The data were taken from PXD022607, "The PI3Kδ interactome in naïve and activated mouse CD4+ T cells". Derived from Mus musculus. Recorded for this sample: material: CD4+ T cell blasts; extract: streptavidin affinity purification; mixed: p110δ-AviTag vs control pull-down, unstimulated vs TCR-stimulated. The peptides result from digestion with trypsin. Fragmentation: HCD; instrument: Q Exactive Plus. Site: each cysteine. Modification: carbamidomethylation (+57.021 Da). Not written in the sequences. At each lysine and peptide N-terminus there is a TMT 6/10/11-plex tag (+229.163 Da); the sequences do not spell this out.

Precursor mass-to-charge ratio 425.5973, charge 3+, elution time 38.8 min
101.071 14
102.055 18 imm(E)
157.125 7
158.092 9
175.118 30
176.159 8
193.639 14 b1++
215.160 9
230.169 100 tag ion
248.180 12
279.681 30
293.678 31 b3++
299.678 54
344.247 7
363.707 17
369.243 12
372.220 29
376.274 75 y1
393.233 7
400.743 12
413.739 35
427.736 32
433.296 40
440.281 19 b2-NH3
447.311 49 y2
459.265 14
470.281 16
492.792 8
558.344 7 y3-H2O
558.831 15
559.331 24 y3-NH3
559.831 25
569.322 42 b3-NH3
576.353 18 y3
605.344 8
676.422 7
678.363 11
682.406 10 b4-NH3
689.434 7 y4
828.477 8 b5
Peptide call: RAELEAK [99%]
Modified residues: only the fixed ones; Calculated monoisotopic mass: 1273.7760 Da; Mass error: -4.6 ppm; Share of listed intensity explained: 47%; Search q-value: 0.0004; Protein match: Cytohesin-interacting protein (Cytip, Q91VY6); Residues: 171-177; Protein's organism: Mus musculus; Order not fixed by the main ion series: A2-E3